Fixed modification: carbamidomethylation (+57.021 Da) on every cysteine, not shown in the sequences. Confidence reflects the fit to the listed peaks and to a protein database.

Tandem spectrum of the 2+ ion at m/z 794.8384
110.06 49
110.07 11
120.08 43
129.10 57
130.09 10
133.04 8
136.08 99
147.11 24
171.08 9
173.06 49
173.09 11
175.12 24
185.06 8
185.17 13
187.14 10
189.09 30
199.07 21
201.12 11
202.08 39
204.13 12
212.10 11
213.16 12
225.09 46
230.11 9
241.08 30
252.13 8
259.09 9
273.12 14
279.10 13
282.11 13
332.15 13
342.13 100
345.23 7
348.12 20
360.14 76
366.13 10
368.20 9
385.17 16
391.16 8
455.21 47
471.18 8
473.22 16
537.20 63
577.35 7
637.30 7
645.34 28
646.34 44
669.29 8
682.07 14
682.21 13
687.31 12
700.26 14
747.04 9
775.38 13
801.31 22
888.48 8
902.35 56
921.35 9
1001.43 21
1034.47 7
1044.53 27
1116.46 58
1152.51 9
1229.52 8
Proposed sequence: (ac)-TDTIDVTTYCDDK
How sure: confident
Monoisotopic mass: 1587.6610 Da; Share of listed intensity explained: 50%; Cleavages seen: 9 of 12; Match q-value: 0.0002; Organism: Trypanosoma brucei; Measured neutral mass: 1587.662 Da; Order not fixed by the main ion series: T1-D2, C10-D12
Ions assigned:
147.11,y1
537.20,y4
700.26,y5
801.31,y6
902.35,y7
1001.43,y8
1116.46,y9
1229.52,y10
259.09,b2
360.14,b3
473.22,b4
129.10,y1-H2O
130.09,y1-NH3
241.08,b2-H2O
342.13,b3-H2O
455.21,b4-H2O
1034.47,b9-H2O
332.15,a3
201.12,internal-VT
133.04,C(cam) immonium
136.08,Y immonium

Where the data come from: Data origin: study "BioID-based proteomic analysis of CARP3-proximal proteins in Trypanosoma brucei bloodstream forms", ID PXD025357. The sample under study is from Trypanosoma brucei. Recorded for this sample: material: cells; time: bloodstream form. Digestion was done with trypsin. Spectra were acquired on Q Exactive. Peaks come from MaxQuant's processed lists, in which most multiply charged fragments are given as 1+.